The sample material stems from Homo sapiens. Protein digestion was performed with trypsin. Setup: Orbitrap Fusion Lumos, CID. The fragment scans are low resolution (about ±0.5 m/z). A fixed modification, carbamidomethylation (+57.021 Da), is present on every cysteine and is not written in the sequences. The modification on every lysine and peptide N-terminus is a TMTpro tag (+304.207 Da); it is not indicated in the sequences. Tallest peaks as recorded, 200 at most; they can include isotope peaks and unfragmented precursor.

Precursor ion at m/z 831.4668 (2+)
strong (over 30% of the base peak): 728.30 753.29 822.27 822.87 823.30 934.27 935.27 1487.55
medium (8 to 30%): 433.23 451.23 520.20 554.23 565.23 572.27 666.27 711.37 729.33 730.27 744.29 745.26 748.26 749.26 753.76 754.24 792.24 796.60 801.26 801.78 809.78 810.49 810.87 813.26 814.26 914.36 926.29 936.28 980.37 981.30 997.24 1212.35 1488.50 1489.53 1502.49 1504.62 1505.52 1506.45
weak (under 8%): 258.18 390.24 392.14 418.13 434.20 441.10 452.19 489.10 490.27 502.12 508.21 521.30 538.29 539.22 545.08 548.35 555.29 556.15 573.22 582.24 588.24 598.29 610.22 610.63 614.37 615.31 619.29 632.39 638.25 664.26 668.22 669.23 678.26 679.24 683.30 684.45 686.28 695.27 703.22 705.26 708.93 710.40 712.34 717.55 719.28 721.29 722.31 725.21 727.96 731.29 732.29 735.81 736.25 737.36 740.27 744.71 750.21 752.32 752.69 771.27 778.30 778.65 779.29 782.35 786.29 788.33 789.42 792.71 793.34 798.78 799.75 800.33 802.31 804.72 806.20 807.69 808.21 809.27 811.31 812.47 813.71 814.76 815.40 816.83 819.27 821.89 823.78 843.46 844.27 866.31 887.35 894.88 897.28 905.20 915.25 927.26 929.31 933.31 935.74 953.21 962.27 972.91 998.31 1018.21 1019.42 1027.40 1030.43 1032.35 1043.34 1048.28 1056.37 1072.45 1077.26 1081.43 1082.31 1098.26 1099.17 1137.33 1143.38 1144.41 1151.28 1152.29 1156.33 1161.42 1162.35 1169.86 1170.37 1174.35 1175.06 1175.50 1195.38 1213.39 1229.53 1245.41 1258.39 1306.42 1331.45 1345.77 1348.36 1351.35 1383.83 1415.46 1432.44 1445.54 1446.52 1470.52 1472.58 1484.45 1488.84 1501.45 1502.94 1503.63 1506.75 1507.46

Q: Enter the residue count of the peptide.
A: 12 amino acid residues.

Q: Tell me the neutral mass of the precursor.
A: It comes to 1660.919 Da, via (m/z − 1.00728) × 2.

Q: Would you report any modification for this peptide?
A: Nope.

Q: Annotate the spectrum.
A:
  728.30 y6
  914.36 y8
  1229.53 y11
  433.23 b1
  520.20 b2
  619.29 b3
  748.26 b4
  819.27 b5
  934.27 b6
  1161.42 b8
  1487.55 b11
  744.29 b11(2+)
  711.37 y6-NH3
  502.12 b2-H2O
  801.26 b5-H2O
  1030.43 b7-NH3
  1144.41 b8-NH3
  822.27 parent-H2O(2+)
  823.30 parent-NH3(2+)
  521.30 b2+i
  729.33 y6+i
  749.26 b4+i
  915.25 y8+i
  935.27 b6+i
  1162.35 b8+i
  1488.50 b11+i

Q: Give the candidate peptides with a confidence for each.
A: QSVEADINGLRR
Confidence: fairly high, 95%
Other contenders: none

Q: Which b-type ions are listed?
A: b1, b2, b3, b4, b5, b6, b8 and b11.